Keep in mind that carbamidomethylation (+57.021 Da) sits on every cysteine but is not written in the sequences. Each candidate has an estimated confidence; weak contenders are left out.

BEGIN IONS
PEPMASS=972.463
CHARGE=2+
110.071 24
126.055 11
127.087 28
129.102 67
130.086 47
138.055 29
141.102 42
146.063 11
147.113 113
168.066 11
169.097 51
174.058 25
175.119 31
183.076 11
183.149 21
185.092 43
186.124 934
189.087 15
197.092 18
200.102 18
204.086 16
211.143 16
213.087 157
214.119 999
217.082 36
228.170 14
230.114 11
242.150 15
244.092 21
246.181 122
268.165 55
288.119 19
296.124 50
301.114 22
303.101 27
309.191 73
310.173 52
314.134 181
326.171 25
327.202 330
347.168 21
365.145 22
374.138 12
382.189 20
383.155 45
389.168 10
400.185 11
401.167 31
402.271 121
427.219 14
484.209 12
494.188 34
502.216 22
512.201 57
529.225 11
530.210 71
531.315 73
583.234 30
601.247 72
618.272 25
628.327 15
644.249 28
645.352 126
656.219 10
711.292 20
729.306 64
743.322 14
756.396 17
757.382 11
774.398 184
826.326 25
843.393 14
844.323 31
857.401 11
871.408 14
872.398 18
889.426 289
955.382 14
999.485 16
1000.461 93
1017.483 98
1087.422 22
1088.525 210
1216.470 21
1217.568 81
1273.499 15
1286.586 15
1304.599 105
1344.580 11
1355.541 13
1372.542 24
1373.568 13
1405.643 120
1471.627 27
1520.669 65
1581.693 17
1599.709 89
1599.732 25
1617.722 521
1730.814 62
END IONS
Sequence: NVLPDTSEAQN[+0.9840]ENEGVVK (secure)
Modified residues: deamidation on N11
Monoisotopic mass: 1942.9120 Da
Intensity explained: 82%
Bonds covered: 15 of 17
Precursor neutral mass: 1942.911 Da
Order not fixed by the main ion series: N1-V2, G15-V16
Assignments: 129.102 -> y1-H2O; 130.086 -> y1-NH3; 147.113 -> y1; 183.149 -> int. LP-CO; 185.092 -> int. PD-CO; 186.124 -> a2; 189.087 -> int. TS; 197.092 -> b2-NH3; 200.102 -> int. AQ; 211.143 -> int. LP; 213.087 -> int. PD; 214.119 -> b2; 217.082 -> int. DT; 228.170 -> y2-H2O; 244.092 -> int. QN[+0.9840]; 246.181 -> y2; 288.119 -> int. SEA; 296.124 -> int. PDT-H2O; 301.114 -> int. NEG; 309.191 -> b3-H2O; 310.173 -> b3-NH3; 314.134 -> int. PDT; 326.171 -> int. LPD; 327.202 -> b3; 389.168 -> int. TSEA; 400.185 -> int. NEGV; 401.167 -> int. PDTS; 402.271 -> y4; 427.219 -> int. LPDT; 530.210 -> int. PDTSE; 531.315 -> y5; 601.247 -> int. PDTSEA; 628.327 -> y6-NH3; 645.352 -> y6; 774.398 -> y7; 857.401 -> y16-NH3(2+); 871.408 -> y8-H2O; 872.398 -> y8-NH3; 889.426 -> y8; 1000.461 -> y9-NH3; 1017.483 -> y9; 1088.525 -> y10; 1217.568 -> y11; 1286.586 -> y12-H2O; 1304.599 -> y12; 1405.643 -> y13; 1520.669 -> y14; 1617.722 -> y15; 1730.814 -> y16

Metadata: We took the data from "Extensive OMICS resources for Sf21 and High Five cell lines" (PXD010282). The study covers Spodoptera frugiperda and Trichoplusia ni. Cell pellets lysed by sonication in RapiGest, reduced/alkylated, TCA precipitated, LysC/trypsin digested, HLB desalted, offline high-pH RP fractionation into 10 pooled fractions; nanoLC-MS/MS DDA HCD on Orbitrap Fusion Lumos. Recorded for this sample: strain: Sf21; material: cells; extract: tryptic peptides, high pH reversed-phase prefractionated; method: MaxQuant Andromeda peak list, HCD FTMS. Protease: trypsin. Note that fragments of known charge are reported as if singly charged.